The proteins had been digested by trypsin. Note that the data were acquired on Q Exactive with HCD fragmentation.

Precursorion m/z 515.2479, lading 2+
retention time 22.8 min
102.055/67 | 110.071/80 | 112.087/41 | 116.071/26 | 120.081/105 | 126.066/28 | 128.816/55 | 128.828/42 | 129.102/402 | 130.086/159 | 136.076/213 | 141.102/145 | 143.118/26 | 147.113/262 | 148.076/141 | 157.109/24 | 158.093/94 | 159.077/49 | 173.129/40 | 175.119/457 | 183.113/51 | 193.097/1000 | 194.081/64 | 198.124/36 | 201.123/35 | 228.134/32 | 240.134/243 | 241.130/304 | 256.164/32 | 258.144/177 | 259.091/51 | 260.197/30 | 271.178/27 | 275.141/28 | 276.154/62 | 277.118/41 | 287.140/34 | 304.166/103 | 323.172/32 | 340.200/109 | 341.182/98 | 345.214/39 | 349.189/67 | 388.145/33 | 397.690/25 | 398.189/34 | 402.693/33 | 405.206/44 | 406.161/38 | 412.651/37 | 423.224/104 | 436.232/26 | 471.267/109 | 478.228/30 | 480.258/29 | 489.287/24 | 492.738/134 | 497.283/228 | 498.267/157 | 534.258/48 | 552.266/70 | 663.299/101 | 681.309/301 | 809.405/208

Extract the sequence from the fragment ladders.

Neutral precursor mass: 1028.481 Da, from m/z 515.2479 at charge 2+.

y ladder, read from the C-terminal end, beginning with water plus a proton (19.018):
y1 147.113: +128.095 = K
y2 276.154: +129.041 = E
y3 423.224: +147.070 = F
y4 552.266: +129.042 = E
y5 681.309: +129.043 = E
y6 809.405: +128.096 = K
Final y -> MH+: 220.08 = Y with the terminal +57.02

b series, reading in from the N-terminus, initial value a proton (1.007):
b? 349.189: +348.182 = residues left unassigned
b? 478.228: +129.039 = E

The matching peptide is (cam)-YKEEFEK; 1028.481 Da is its calculated mass.

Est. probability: 0.90
Matched peaks: 102.055 = imm E, 120.081 = imm F, 129.102 = y1-H2O, 130.086 = y1-NH3, 136.076 = imm Y, 147.113 = y1, 193.097 = a1, 258.144 = y2-H2O, 259.091 = internal EE, 276.154 = y2, 277.118 = internal EF, 349.189 = b2, 405.206 = y6^2, 406.161 = internal EEF, 423.224 = y3, 478.228 = b3, 534.258 = y4-H2O, 552.266 = y4, 663.299 = y5-H2O, 681.309 = y5, 809.405 = y6